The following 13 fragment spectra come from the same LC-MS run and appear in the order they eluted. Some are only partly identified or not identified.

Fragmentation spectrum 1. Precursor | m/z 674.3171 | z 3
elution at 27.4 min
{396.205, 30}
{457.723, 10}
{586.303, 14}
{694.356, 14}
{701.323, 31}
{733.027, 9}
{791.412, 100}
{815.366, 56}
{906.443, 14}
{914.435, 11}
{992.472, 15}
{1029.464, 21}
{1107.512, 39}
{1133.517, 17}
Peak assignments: 396.205 is y6²⁺, 457.723 is b8²⁺, 586.303 is b5, 694.356 is y5, 701.323 is b6, 791.412 is y6, 815.366 is b7, 914.435 is b8, 992.472 is y8, 1029.464 is b9, 1107.512 is y9
Leading candidate: SRENVDNVDSNPNEIYR [0.90]
Mods: none
Explained intensity: 89%
Backbone bonds with an ion: 7 of 16

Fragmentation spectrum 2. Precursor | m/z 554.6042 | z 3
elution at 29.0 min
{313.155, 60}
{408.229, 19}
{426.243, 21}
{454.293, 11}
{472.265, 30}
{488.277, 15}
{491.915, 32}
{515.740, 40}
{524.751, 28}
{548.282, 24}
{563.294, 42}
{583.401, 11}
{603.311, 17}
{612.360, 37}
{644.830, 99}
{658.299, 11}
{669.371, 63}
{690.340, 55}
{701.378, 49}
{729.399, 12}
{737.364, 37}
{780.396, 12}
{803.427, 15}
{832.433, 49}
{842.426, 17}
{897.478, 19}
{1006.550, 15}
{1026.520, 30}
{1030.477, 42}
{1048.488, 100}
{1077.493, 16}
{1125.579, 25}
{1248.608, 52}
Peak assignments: none
Leading candidate: unassigned

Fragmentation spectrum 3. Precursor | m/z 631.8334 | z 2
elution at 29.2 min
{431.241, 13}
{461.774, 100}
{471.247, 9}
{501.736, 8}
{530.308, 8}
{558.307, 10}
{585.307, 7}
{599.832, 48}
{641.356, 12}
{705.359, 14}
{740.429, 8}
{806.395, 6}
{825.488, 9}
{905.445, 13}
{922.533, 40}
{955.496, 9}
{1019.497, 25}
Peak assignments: 471.247 is y8²⁺, 501.736 is b9-NH3²⁺, 530.308 is a5, 558.307 is b5, 599.832 is precursor-CH4SO²⁺, 705.359 is y6, 740.429 is y7-CH4SO, 806.395 is b7, 905.445 is b8, 955.496 is b9-CH4SO, 1019.497 is b9
Leading candidate: (-17.03)-QPLHVTM(+15.99)VNPK [0.99]
Mods: cyclisation to pyroglutamate on the N-terminus and oxidation on M7
Explained intensity: 47%
Backbone bonds with an ion: 5 of 10

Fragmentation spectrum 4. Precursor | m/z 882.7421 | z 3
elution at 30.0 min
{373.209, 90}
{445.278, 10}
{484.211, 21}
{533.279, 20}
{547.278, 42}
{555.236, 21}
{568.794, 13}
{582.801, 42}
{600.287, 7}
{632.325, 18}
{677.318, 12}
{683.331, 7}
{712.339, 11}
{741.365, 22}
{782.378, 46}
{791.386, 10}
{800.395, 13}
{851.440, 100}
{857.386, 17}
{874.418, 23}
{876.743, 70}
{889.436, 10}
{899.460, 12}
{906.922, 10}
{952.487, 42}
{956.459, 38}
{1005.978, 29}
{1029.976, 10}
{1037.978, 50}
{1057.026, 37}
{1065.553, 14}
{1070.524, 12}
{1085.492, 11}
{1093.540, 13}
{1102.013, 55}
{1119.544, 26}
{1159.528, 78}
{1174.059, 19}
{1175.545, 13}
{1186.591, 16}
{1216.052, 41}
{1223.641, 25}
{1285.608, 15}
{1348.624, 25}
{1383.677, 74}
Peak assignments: 373.209 is y3, 484.211 is b5-NH3, 555.236 is b6-NH3, 712.339 is y6-NH3, 857.386 is y14²⁺, 876.743 is precursor-H2O³⁺, 906.922 is y15²⁺, 956.459 is y16²⁺, 1037.978 is y17²⁺, 1102.013 is y19²⁺, 1159.528 is y20²⁺, 1216.052 is y21²⁺, 1348.624 is y11
Leading candidate: QSLDGAYVVNNHETQNM(+15.99)NELPEK [0.90]
Mods: oxidation on M17
Explained intensity: 41%
Backbone bonds with an ion: 9 of 22

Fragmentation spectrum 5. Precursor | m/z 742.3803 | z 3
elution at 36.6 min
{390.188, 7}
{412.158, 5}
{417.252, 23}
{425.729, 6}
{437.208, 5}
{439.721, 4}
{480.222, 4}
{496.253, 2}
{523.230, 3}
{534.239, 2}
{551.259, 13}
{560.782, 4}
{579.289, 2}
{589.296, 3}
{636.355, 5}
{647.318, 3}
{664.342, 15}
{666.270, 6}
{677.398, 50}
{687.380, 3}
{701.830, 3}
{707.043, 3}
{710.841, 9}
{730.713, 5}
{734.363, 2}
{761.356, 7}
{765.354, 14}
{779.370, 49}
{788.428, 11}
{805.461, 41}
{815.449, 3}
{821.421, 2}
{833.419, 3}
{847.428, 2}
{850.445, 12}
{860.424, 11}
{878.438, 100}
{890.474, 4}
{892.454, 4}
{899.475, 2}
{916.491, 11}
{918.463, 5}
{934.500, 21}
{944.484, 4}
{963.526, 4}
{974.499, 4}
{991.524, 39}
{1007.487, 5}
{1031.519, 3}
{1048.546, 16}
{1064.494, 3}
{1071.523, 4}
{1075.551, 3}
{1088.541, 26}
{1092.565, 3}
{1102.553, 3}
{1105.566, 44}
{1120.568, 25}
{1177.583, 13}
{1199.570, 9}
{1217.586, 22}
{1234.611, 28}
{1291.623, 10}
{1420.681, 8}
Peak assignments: none
Leading candidate: no peptide assigned

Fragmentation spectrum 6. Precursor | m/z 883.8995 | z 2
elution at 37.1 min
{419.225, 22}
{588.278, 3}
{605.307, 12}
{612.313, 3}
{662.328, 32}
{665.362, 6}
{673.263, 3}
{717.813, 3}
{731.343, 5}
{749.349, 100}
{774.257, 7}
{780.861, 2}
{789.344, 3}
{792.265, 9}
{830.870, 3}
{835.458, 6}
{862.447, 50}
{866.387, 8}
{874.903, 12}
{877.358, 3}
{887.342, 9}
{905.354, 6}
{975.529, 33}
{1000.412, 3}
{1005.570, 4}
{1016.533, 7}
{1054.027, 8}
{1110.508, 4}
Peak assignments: none
Leading candidate: unidentified

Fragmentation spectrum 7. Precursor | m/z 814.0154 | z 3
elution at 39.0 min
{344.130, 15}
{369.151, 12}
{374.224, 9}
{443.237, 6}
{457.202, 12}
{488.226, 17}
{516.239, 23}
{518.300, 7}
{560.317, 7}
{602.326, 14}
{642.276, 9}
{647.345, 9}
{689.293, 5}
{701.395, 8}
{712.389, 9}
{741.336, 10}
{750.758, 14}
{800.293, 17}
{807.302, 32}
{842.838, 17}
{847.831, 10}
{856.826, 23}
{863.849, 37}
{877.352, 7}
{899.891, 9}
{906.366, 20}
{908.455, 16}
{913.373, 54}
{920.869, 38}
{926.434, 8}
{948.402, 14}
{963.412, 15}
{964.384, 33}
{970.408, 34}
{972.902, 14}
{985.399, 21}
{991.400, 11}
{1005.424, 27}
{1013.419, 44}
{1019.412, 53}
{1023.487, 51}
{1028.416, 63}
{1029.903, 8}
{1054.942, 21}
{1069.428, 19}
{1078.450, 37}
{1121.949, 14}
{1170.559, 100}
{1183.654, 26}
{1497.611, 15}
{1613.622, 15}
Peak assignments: none
Leading candidate: unassigned

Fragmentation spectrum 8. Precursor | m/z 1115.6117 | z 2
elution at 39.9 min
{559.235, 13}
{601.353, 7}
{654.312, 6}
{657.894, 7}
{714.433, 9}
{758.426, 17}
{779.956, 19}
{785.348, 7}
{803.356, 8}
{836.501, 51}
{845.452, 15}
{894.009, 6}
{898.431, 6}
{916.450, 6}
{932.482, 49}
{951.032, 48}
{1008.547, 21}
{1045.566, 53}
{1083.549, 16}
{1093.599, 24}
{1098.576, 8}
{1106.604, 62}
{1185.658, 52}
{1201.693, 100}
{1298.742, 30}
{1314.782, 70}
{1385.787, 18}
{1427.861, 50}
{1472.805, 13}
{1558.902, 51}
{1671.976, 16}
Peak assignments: none
Leading candidate: no confident match

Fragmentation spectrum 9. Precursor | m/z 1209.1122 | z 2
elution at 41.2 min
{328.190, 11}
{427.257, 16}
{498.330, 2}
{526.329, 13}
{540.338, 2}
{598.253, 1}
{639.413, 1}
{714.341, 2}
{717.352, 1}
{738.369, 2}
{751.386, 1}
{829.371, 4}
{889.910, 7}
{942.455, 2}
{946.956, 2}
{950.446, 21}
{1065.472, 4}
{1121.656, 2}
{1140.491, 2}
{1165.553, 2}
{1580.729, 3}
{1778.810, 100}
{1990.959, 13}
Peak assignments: 328.190 is b3, 427.257 is b4, 498.330 is a5, 526.329 is b5, 639.413 is b6, 738.369 is y6, 889.910 is y16²⁺, 950.446 is y8, 1065.472 is y9, 1580.729 is y14, 1778.810 is y16, 1990.959 is y18
Leading candidate: DVLVVIPTSSNQVDPDFVESEK [0.90]
Mods: none
Explained intensity: 90%
Backbone bonds with an ion: 8 of 21

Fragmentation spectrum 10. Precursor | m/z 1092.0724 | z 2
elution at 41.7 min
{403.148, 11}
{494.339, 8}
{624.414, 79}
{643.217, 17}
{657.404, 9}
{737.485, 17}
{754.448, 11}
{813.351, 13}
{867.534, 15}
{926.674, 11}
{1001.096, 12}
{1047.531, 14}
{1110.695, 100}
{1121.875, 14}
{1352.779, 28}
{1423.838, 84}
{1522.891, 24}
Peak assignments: 403.148 is ESEG internal, 624.414 is y6, 643.217 is b6-H2O, 737.485 is y7, 1110.695 is y10, 1352.779 is y12, 1423.838 is y13, 1522.891 is y14
Leading candidate: EESEGEVANQPLYLPGLIPK [0.90]
Mods: none
Explained intensity: 77%
Backbone bonds with an ion: 6 of 19

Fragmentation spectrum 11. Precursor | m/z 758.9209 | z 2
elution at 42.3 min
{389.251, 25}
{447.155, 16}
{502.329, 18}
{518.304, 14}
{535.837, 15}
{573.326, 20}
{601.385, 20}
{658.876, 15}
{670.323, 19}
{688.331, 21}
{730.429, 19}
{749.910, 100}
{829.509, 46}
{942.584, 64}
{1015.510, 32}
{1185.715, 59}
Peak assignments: 447.155 is b4, 502.329 is y4, 535.837 is y9²⁺, 601.385 is y5, 658.876 is y11²⁺, 670.323 is b6-H2O, 688.331 is b6, 730.429 is y6, 749.910 is precursor-H2O²⁺, 829.509 is y7, 942.584 is y8, 1015.510 is b9, 1185.715 is y10
Leading candidate: EAMDKLVEVLLEK [0.99]
Mods: none
Explained intensity: 88%
Backbone bonds with an ion: 8 of 12

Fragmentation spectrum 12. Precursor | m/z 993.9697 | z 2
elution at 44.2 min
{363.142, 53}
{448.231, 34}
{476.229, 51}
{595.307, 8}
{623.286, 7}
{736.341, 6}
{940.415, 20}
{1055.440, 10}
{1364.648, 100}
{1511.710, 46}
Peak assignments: 363.142 is b3, 448.231 is a4, 476.229 is b4, 623.286 is b5, 736.341 is y6, 940.415 is y8, 1055.440 is y9, 1364.648 is y12, 1511.710 is y13
Leading candidate: (-17.03)-QHNIFPLVDGFGEYDPR [0.90]
Mods: cyclisation to pyroglutamate on the N-terminus
Explained intensity: 98%
Backbone bonds with an ion: 6 of 16

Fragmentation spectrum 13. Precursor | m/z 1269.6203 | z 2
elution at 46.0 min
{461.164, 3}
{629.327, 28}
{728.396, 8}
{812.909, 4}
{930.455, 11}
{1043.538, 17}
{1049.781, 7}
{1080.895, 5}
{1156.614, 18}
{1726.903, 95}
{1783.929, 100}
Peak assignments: 461.164 is b4-H2O, 629.327 is y5, 728.396 is y6, 930.455 is y8, 1043.538 is y9, 1156.614 is y10, 1726.903 is y16, 1783.929 is y17
Leading candidate: EFDSYLGPGSSLEILSDVPLEDR [0.90]
Mods: none
Explained intensity: 95%
Backbone bonds with an ion: 7 of 22

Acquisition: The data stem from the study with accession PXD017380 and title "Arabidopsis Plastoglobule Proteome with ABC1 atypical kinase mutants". Sample source (organism): Arabidopsis thaliana. The study asks how loss of ABC1 atypical kinases changes the protein composition of chloroplast plastoglobules and thylakoids in Arabidopsis. Wild type and null mutants abc1k1, abc1k3 and abc1k6 were grown on soil, and plastoglobule and thylakoid proteins were separated on two gels (biological replicates). Each lane was cut into gel slices and analysed by label-free LC-MS/MS. Sample conditions: strain: Col-0; time: 2.5 weeks growth; medium: soil, 16 hour photoperiod. Proteins were proteolysed with trypsin. Instrument | Q Exactive.